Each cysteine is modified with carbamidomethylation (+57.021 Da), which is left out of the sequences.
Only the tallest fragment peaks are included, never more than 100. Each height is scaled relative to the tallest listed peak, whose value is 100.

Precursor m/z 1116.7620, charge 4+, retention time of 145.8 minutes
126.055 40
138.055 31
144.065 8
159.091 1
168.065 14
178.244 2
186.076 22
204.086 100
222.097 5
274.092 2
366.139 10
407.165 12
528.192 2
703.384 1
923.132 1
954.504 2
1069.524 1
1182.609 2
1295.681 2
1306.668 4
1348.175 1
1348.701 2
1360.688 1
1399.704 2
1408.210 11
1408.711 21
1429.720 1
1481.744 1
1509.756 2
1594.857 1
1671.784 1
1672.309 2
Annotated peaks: 954.504 -> y8; 1069.524 -> y9 +D; 1182.609 -> y10 +L; 1295.681 -> y11 +I; 1594.857 -> y13 +WL; 138.055 -> ox HexNAc fragment; 144.065 -> ox HexNAc fragment; 168.065 -> ox HexNAc-2H2O; 186.076 -> ox HexNAc-H2O; 204.086 -> ox HexNAc; 366.139 -> ox HexHexNAc; 528.192 -> ox Hex2HexNAc; 1306.668 -> Y0²⁺; 1408.210 -> Y1²⁺; 1509.756 -> Y2²⁺; 159.091 -> W immonium; 1408.711 -> Y1²⁺ 13C
Candidate: AFENVTDLQWLILDHNLLENSK carrying about 1851 Da of N-glycan of unsettled composition, taking the precursor as the M+1 isotope peak
Estimated confidence: fairly confident

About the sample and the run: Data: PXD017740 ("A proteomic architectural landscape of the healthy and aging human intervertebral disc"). Taxon: Homo sapiens. The proteins underwent trypsin digestion. Instrument: Orbitrap Fusion Lumos (fragmentation by HCD).